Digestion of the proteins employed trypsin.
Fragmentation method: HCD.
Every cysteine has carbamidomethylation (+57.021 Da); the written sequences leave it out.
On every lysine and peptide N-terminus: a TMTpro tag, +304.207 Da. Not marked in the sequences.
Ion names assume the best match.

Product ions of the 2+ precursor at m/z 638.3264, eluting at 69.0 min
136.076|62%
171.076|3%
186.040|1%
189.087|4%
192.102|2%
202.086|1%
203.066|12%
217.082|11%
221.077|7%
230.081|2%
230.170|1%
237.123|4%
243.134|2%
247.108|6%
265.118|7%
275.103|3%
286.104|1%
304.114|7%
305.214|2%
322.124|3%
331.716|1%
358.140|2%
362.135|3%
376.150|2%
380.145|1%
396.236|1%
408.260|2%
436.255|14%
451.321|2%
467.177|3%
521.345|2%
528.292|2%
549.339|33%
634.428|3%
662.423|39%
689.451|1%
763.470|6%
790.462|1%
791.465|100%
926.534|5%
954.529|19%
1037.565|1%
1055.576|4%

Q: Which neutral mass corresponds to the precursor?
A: 1274.638 Da, the result of (m/z minus 1.00728) times 2.

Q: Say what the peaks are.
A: 221.077: y2 +DS | 322.124: y3 +T | 436.255: b1 +M | 549.339: b2 +L | 662.423: b3 +L | 791.465: b4 +E | 954.529: b5 +Y | 1055.576: b6 +T | 203.066: y2-H2O | 304.114: y3-H2O | 467.177: y4-H2O | 1037.565: b6-H2O | 408.260: a1 | 521.345: a2 | 634.428: a3 | 763.470: a4 | 926.534: a5 | 189.087: internal TD-CO | 217.082: internal TD | 237.123: internal YT-CO | 243.134: internal LE | 247.108: internal YT-H2O | 265.118: internal YT | 362.135: internal YTD-H2O | 380.145: internal YTD | 136.076: immonium Y | 305.214: cleaved tag

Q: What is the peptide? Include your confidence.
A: MLLEYTDS
Reliability: 99%

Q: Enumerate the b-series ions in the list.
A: b1, b2, b3, b4, b5 and b6.

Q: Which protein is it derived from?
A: Glutathione S-transferase Mu 1 (Gstm1, P10649), residues 19 to 26.

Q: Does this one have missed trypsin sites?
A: No missed sites.

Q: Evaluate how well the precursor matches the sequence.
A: The calculated value is m/z 638.3267, and the resulting error is -0.5 ppm.